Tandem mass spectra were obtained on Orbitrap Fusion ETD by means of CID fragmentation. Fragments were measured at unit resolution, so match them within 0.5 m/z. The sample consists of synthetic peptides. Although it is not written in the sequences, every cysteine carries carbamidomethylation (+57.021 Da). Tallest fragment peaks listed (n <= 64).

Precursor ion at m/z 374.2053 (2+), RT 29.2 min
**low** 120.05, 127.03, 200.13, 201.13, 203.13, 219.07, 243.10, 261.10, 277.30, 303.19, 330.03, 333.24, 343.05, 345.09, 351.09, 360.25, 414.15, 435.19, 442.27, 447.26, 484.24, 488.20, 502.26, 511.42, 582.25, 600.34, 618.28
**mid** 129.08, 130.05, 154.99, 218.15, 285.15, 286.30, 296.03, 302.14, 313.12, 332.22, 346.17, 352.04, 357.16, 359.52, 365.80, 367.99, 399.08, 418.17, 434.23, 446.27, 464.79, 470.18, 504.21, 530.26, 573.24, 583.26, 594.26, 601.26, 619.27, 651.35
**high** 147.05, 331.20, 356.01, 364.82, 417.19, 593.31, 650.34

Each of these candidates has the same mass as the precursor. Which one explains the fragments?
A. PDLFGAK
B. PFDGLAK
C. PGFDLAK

PGFDLAK, choice C. The b and y ion matches total 5 for A, 8 for B and 11 for C.

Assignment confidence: very high, 99%
Assignments: 147.05 -> y1 | 218.15 -> y2 | 331.20 -> y3 | 446.27 -> y4 | 593.31 -> y5 | 650.34 -> y6 | 154.99 -> b2 | 302.14 -> b3 | 417.19 -> b4 | 530.26 -> b5 | 601.26 -> b6 | 129.08 -> y1-H2O | 200.13 -> y2-H2O | 399.08 -> b4-H2O | 583.26 -> b6-H2O | 127.03 -> a2 | 364.82 -> parent-H2O²⁺ | 120.05 -> Imm-F | 418.17 -> b4 13C | 447.26 -> y4 13C | 594.26 -> y5 13C | 651.35 -> y6 13C